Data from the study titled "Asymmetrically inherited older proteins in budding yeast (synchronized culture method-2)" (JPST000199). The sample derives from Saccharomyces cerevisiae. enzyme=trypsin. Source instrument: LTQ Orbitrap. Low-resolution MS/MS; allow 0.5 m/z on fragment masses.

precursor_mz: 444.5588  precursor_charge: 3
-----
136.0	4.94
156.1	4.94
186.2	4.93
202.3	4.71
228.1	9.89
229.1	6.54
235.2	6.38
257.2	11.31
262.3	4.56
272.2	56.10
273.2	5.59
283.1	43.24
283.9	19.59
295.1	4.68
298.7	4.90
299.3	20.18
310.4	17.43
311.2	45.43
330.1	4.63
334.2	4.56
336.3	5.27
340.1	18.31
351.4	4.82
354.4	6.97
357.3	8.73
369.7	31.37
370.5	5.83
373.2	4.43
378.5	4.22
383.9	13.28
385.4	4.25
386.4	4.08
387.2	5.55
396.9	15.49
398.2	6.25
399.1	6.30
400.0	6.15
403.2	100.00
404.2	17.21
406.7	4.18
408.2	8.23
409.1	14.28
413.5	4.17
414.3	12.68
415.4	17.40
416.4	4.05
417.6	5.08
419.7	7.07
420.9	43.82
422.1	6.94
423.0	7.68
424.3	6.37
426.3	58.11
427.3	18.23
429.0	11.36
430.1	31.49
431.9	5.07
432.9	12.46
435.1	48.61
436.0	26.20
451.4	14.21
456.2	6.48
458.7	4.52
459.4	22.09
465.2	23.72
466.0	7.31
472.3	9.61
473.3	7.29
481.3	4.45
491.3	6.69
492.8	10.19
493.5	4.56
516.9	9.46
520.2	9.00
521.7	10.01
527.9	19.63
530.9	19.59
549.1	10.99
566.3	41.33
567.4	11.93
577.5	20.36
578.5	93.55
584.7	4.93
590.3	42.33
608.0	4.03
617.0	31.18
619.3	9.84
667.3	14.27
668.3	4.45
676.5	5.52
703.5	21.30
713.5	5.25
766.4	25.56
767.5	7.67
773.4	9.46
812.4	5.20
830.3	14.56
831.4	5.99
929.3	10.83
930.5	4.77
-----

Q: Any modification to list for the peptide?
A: No.

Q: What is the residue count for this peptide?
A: Peptide length = 11 residues.

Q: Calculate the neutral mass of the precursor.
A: (m/z − 1.00728) × 3 = 1330.655 Da.

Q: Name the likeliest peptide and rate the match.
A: VPHIGDFYMPR
Match probability: 98%

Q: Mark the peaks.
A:
ion	m/z
y2	272.2
y3	403.2
y4	566.3
y4++	283.9
y5	713.5
y5++	357.3
y10++	617.0
b3	334.2
b6	619.3
b6++	310.4
b7	766.4
b7++	383.9
b8	929.3
b8++	465.2
b9++	530.9
Y immonium	136.0
y3 13C	404.2
y4 13C	567.4
b7 13C	767.5
b8 13C	930.5

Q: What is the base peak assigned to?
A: The signal at m/z 403.2 corresponds to y3, namely the last 3 residues (MPR), charge 1+.

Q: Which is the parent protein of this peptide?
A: ISWI one complex protein 3 (IOC3, P43596), residues 543 to 553.

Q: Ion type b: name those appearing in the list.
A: b3, b6, b7, b8 and b9.